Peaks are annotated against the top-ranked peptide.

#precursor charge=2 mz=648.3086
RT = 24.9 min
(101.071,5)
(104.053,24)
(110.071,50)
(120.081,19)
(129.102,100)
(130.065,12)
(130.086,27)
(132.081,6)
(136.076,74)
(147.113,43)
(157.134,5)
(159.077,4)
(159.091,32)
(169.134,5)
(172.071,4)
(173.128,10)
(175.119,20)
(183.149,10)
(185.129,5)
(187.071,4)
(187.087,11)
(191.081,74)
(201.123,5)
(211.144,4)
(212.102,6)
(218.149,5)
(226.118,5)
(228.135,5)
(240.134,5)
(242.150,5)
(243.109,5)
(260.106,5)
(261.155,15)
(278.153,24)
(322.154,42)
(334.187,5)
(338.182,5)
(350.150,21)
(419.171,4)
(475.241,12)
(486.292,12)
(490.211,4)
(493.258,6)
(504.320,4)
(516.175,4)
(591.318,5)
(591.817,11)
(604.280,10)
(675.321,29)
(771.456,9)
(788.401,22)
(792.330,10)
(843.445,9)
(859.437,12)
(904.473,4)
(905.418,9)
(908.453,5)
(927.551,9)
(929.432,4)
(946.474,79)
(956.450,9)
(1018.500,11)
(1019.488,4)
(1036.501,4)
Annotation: y1 175.119, y2 338.182, y3 475.241, y4 604.280, y5 675.321, y6 788.401, y7 859.437, y8 946.474, b2 350.150, b3-18 419.171, b4-18 490.211, a2 322.154, internal-AI-28 157.134, internal-SA 159.077, internal-AI 185.129, immonium H 110.071, immonium Y 136.076, immonium W 159.091
ID: YWSAIAEHYR
Probability correct: 90%
Also possible: n/a
Elemental formula: C61H82N16O16
Error: -5.3 ppm
Intensity explained: 43%
Bonds covered: 8 of 9
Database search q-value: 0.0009
Order taken from the database: Y1-W2

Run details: Digestion protease: trypsin. Acquisition instrument: Q Exactive.